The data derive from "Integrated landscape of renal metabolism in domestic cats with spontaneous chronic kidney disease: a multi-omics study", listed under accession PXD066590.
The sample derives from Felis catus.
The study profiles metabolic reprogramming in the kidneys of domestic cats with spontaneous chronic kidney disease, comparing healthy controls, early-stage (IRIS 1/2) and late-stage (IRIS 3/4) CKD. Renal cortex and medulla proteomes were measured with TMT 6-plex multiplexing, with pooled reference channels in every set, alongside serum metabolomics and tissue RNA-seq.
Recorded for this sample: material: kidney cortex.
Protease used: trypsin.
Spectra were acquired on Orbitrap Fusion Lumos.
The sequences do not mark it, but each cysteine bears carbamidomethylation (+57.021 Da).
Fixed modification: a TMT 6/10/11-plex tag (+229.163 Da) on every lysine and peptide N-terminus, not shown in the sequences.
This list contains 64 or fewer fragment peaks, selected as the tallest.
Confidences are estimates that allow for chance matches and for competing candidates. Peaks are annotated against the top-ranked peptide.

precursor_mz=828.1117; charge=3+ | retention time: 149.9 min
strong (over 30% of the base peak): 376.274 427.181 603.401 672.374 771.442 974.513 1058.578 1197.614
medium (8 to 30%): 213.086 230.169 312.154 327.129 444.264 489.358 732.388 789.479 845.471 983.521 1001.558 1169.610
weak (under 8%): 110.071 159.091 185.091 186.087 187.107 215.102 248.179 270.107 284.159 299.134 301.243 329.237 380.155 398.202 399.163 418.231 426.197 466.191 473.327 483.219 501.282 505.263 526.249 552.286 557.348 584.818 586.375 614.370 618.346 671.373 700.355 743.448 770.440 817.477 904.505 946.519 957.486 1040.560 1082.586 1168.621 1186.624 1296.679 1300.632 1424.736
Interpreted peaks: y1 +K at 376.274, y2 +L at 489.358, y3 +N at 603.401, y4 +W at 789.479, y5 +D at 904.505, y6 +P at 1001.558, y6^2+ at 501.282, y7 +G at 1058.578, b1 +V at 329.237, b2 +D at 444.264, b3 +I at 557.348, b4 +D at 672.374, b5 +V at 771.442, b7 +PD at 983.521, b8 +V at 1082.586, b9 +D at 1197.614, b10 +V at 1296.679, b11 +Q at 1424.736, y3-NH3 at 586.375, y7-H2O at 1040.560, y8-H2O at 1168.621, y8-NH3 at 1169.610, y8-H2O^2+ at 584.818, a1 at 301.243, a5 at 743.448, int PD-CO at 185.091, int QG at 186.087, int DV-CO at 187.107, int PD at 213.086, int DV at 215.102, int GPD at 270.107, int DVP at 312.154, int PDW at 399.163, int DVPD at 427.181, int PDVDV at 526.249, Imm-W at 159.091, cleaved tag at 230.169
Peptide: VDIDVPDVDVQGPDWNLK (99%)
Molecular formula: C106[13C]8H178N24[15N]2O35
Precursor error: -1.0 ppm
Bonds covered: 16 of 17
Protein: AHNAK nucleoprotein (AHNAK, A0ABI8ARF9)
Taxon: Felis catus